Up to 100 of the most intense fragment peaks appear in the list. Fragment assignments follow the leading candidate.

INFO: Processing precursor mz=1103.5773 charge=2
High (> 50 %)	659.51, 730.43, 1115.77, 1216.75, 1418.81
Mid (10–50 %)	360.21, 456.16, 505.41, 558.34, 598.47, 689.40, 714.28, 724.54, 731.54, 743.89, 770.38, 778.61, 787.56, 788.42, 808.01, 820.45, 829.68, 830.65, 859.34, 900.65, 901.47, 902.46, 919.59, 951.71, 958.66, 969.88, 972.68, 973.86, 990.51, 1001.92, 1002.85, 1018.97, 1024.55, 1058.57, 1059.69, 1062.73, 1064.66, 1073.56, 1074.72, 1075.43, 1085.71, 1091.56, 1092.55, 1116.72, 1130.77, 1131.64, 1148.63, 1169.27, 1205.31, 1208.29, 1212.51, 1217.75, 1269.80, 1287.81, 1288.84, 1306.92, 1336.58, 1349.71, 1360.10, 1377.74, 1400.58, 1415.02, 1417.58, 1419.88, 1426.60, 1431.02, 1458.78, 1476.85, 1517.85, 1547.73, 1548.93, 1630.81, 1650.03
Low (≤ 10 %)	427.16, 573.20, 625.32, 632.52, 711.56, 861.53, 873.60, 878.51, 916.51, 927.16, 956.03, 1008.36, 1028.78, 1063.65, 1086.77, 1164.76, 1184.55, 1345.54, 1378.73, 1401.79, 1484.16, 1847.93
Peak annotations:
- 360.21: b3+
- 558.34: y5+
- 659.51: y6+
- 689.40: b6+
- 730.43: y7+
- 731.54: y7+ iso1
- 770.38: b7-H2O+
- 788.42: b7+
- 829.68: y8+
- 830.65: y8+ iso1
- 900.65: y9+
- 919.59: b8+
- 972.68: b9-H2O+
- 990.51: b9+
- 1058.57: y11+
- 1073.56: b10-H2O+
- 1074.72: b10-H2O+ iso1
- 1091.56: b10+
- 1115.77: y12+
- 1116.72: y12+ iso1
- 1148.63: b11+
- 1216.75: y13+
- 1217.75: y13+ iso1
- 1269.80: y14-H2O+
- 1287.81: y14+
- 1288.84: y14+ iso1
- 1377.74: b14+
- 1378.73: b14+ iso1
- 1418.81: y15+
- 1419.88: y15+ iso1
- 1458.78: b15-H2O+
- 1476.85: b15+
- 1517.85: y16+
- 1547.73: b16+
- 1630.81: b17-H2O+
Suggested sequence: VM[Oxidation]IVDDVMATGGTAVATANLLK
Match probability: 99%
Chemical formula: C94H164N24O32S2; Error: +0.7 ppm; Backbone bonds with an ion: 12 of 21; Protein match: Adenine phosphoribosyltransferase (apt, U1GMX8); Neutral mass: 2205.140 Da; Stretches of unproven order: V1-I3, V4-D6, G12-T13, A18-K22

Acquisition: Organism of origin: Cutibacterium granulosum DSM 20700. The proteins underwent trypsin digestion. The spectra come from Orbitrap Fusion Lumos, and fragmentation was by CID. Fragment m/z values are accurate only to about 0.5.